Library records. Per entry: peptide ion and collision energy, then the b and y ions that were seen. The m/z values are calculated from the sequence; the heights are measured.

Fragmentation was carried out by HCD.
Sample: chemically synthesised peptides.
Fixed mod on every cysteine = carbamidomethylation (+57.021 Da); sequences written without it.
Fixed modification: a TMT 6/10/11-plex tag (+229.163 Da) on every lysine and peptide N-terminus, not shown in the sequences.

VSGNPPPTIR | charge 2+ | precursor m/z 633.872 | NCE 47
-----
175.1190 = 519 y1
288.2030 = 80 y2
329.2386 = 200 b1
389.2507 = 10 y3
416.2707 = 110 b2
473.2921 = 220 b3
486.3035 = 60 y4
583.3562 = 100 y5
587.3350 = 999 b4
680.4090 = 270 y6
684.3878 = 60 b5
794.4519 = 20 y7
851.4734 = 40 y8
938.5054 = 110 y9
-----

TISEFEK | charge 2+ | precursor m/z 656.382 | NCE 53
-----
331.2179 = 999 b1
376.2757 = 270 y1
444.3019 = 220 b2
505.3183 = 60 y2
531.3340 = 160 b3
652.3867 = 30 y3
660.3766 = 90 b4
781.4293 = 10 y4
868.4614 = 10 y5
-----

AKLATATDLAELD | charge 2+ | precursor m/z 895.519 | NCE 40
-----
134.0448 = 20 y1
247.1288 = 20 y2
301.2073 = 20 b1
507.8392 = 80 b6²⁺
558.3631 = 60 b7²⁺
615.8765 = 999 b8²⁺
672.4186 = 110 b9²⁺
707.9371 = 40 b10²⁺
771.5493 = 20 b3
842.5864 = 20 b4
943.6341 = 10 b5
1014.6712 = 10 b6
1230.7458 = 40 b8
-----

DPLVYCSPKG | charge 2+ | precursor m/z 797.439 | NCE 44
-----
345.1971 = 999 b1
433.2972 = 60 y2
442.2499 = 210 b2
530.3500 = 410 y3
555.3340 = 340 b3
617.3820 = 150 y4
654.4024 = 170 b4
777.4127 = 60 y5
817.4657 = 40 b5
940.4760 = 50 y6
977.4964 = 10 b6
1039.5444 = 20 y7
1249.6812 = 20 y9
-----

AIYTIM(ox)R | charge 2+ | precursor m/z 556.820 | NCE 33
-----
175.1190 = 999 y1
301.2073 = 529 b1
322.1544 = 20 y2
414.2914 = 360 b2
435.2384 = 30 y3
536.2861 = 40 y4
577.3547 = 290 b3
678.4024 = 549 b4
699.3494 = 60 y5
791.4865 = 350 b5
812.4335 = 40 y6
938.5219 = 50 b6
-----

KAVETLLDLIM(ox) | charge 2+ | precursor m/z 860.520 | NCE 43
-----
166.0532 = 240 y1
279.1373 = 120 y2
494.3156 = 490 b5²⁺
550.8576 = 380 b6²⁺
587.4281 = 110 b1
607.3997 = 120 b7²⁺
658.4652 = 80 b2
664.9131 = 999 b8²⁺
721.4551 = 10 b9²⁺
757.5336 = 70 b3
886.5762 = 110 b4
987.6239 = 100 b5
1100.7080 = 50 b6
1213.7920 = 20 b7
1328.8190 = 120 b8
-----

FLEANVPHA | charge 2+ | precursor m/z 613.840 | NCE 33
-----
227.1139 = 270 y2
324.1666 = 909 y3
377.2386 = 70 b1
423.2350 = 20 y4
490.3227 = 70 b2
569.3163 = 100 b8²⁺
608.3151 = 10 y6
619.3653 = 160 b3
690.4024 = 160 b4
804.4453 = 999 b5
903.5137 = 729 b6
-----

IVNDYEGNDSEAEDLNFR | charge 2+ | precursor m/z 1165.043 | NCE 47
-----
175.1190 = 529 y1
322.1874 = 180 y2
343.2543 = 999 b1
436.2303 = 100 y3
442.3227 = 270 b2
549.3143 = 529 y4
556.3656 = 140 b3
664.3413 = 70 y5
671.3926 = 509 b4
834.4559 = 80 b5
864.4210 = 50 y7
963.4985 = 60 b6
993.4636 = 10 y8
1020.5200 = 10 b7
1080.4956 = 50 y9
-----

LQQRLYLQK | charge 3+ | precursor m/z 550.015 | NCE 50
-----
343.2543 = 999 b1
376.2757 = 589 y1
378.2399 = 190 b4²⁺
434.7820 = 40 b5²⁺
471.3128 = 829 b2
504.3343 = 380 y2
516.3136 = 40 b6²⁺
599.3714 = 290 b3
617.4184 = 270 y3
653.3956 = 20 y8²⁺
755.4725 = 30 b4
780.4817 = 90 y4
893.5658 = 40 y5
1031.6199 = 10 b6
-----

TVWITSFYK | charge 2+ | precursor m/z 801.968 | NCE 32
-----
331.2179 = 777 b1
376.2757 = 444 y1
430.2863 = 999 b2
539.3391 = 444 y2
616.3656 = 888 b3
686.4075 = 333 y3
729.4497 = 555 b4
773.4395 = 444 y4
830.4974 = 333 b5
874.4872 = 999 y5
917.5294 = 222 b6
987.5712 = 555 y6
1064.5978 = 111 b7
1173.6505 = 666 y7
1227.6611 = 111 b8
1272.7190 = 333 y8
-----

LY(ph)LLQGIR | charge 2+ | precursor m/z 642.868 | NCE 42
-----
175.1190 = 999 y1
288.2030 = 140 y2
343.2543 = 410 b1
345.2245 = 400 y3
473.2831 = 210 y4
586.2839 = 440 b2
586.3671 = 110 y5
699.3680 = 669 b3
812.4521 = 350 b4
940.5106 = 160 b5
942.4808 = 110 y7
997.5321 = 140 b6
-----

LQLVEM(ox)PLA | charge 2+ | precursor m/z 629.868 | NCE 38
-----
203.1390 = 100 y2
300.1918 = 370 y3
343.2543 = 90 b1
447.2272 = 20 y4
471.3128 = 330 b2
584.3969 = 709 b3
683.4653 = 619 b4
812.5079 = 999 b5
959.5433 = 420 b6
-----

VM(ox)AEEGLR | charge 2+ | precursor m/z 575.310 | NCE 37
-----
175.1190 = 999 y1
288.2030 = 30 y2
329.2386 = 460 b1
345.2245 = 609 y3
474.2671 = 460 y4
476.2740 = 100 b2
547.3112 = 80 b3
603.3097 = 70 y5
674.3468 = 200 y6
676.3537 = 170 b4
805.3963 = 170 b5
821.3822 = 100 y7
862.4178 = 300 b6
975.5018 = 120 b7
-----